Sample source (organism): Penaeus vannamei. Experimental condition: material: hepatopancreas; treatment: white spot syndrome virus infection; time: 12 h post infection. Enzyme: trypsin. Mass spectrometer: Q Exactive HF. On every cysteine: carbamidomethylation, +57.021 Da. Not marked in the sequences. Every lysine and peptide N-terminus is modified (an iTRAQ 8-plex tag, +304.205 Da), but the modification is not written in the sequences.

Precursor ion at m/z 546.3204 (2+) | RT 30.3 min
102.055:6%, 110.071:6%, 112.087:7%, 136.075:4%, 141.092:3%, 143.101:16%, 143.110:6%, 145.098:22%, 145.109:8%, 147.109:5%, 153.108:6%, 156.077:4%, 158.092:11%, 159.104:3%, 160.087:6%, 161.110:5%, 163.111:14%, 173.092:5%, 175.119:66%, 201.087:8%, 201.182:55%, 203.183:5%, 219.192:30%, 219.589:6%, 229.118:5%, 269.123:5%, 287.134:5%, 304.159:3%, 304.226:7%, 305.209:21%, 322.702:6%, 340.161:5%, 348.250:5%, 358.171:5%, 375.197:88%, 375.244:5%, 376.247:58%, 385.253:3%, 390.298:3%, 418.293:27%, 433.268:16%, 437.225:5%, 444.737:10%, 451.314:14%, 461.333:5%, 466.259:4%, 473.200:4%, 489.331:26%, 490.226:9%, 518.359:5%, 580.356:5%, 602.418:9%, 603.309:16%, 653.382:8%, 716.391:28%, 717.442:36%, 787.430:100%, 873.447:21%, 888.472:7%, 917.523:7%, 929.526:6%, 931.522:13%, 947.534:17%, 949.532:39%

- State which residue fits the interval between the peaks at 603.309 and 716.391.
  The match is leucine or isoleucine (L/I): gap 113.082, residue mass 113.084.

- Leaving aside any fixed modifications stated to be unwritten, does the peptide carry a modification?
  None.

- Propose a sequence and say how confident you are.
  AILDAER - firm

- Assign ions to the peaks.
  175.119: y1, 304.159: y2, 375.197: y3, 490.226: y4, 603.309: y5, 716.391: y6, 376.247: b1, 489.331: b2, 602.418: b3, 717.442: b4, 917.523: b6, 158.092: y1-NH3, 287.134: y2-NH3, 358.171: y3-NH3, 473.200: y4-NH3, 348.250: a1, 461.333: a2, 102.055: immonium E, 112.087: immonium R-NH3